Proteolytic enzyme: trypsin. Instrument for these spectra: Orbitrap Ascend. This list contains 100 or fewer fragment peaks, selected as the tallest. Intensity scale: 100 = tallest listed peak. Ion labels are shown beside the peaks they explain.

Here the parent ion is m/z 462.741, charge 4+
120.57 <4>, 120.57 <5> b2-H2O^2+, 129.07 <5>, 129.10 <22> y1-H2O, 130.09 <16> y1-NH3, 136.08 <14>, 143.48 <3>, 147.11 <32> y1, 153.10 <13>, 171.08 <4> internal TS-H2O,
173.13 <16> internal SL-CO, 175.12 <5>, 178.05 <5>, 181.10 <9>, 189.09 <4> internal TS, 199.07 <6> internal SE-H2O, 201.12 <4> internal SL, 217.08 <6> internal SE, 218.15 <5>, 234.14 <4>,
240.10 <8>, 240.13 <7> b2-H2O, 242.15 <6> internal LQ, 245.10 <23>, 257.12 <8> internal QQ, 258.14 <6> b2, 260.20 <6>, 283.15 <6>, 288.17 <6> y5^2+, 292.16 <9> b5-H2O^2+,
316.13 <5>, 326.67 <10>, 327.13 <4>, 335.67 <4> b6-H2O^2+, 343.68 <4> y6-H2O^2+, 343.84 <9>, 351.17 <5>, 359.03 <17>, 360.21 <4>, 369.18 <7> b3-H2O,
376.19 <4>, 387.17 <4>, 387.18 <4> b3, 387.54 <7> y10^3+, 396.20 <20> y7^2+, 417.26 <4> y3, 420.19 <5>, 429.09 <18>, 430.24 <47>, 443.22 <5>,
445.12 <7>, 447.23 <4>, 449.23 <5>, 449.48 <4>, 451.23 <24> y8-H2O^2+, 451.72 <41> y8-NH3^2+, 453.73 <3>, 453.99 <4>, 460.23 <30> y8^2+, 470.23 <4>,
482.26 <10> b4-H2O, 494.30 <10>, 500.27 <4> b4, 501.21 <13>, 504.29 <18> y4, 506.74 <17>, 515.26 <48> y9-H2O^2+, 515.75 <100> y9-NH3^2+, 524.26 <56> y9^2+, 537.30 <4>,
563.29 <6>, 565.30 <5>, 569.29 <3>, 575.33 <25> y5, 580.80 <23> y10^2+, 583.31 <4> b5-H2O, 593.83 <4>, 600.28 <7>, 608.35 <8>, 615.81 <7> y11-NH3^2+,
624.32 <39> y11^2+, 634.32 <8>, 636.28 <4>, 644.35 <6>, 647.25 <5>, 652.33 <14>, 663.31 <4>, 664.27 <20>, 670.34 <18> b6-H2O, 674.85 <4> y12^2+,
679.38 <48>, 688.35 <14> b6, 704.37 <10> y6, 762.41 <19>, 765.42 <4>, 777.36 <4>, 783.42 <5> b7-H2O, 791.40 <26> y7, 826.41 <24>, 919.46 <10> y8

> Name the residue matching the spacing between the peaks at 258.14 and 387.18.
The spacing comes out at 129.04. That corresponds to glutamate (E), residue mass 129.04.

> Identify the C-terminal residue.
K (lysine).

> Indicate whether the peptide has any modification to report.
Nope.

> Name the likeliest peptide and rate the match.
EKELTSLQQSEASNRK
Probability correct: 0.99